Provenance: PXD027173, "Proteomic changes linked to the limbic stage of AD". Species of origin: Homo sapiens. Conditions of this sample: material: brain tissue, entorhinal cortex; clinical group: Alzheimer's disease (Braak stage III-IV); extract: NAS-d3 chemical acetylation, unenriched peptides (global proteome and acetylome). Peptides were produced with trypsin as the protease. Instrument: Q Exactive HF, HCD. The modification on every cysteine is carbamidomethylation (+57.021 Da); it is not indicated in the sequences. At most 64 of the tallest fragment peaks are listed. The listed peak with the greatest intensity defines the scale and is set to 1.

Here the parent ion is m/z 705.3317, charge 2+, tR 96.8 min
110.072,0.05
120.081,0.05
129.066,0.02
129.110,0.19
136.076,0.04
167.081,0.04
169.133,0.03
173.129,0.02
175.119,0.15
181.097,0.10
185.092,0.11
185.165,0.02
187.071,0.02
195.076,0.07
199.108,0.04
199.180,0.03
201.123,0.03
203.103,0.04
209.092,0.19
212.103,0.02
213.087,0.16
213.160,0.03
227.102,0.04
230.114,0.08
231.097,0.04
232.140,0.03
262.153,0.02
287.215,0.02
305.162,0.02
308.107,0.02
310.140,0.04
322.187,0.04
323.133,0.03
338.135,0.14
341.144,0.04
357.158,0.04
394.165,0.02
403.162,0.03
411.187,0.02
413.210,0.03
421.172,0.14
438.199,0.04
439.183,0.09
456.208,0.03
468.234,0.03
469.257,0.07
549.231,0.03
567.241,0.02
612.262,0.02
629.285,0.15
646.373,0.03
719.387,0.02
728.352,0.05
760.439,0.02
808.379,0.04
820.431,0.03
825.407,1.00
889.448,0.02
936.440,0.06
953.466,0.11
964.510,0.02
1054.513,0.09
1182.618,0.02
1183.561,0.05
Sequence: EPETQPVCFFR
Match confidence: confident
Formula: C63H92N16O19S; Precursor mass error: +3.1 ppm; Bond coverage: 9 of 10; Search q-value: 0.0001; Protein: Intercellular adhesion molecule 5 (ICAM5, Q9UMF0); Protein positions: 92-102; Organism: Homo sapiens; Observed mass: 1408.649 Da; Stretches of unproven order: E1-P2
Peak annotations:
175.119  y1
322.187  y2
469.257  y3
629.285  y4
728.352  y5
825.407  y6
413.210  y6++
953.466  y7
1054.513  y8
1183.561  y9
227.102  b2
305.162  y2-NH3
612.262  y4-NH3
808.379  y6-NH3
936.440  y7-NH3
209.092  b2-H2O
338.135  b3-H2O
439.183  b4-H2O
567.241  b5-H2O
199.108  a2
203.103  int. ET-CO
212.103  int. TQ-H2O
213.087  int. ET-H2O
230.114  int. TQ
231.097  int. ET
308.107  int. CF
357.158  int. PVC
456.208  int. PETQ
120.081  imm F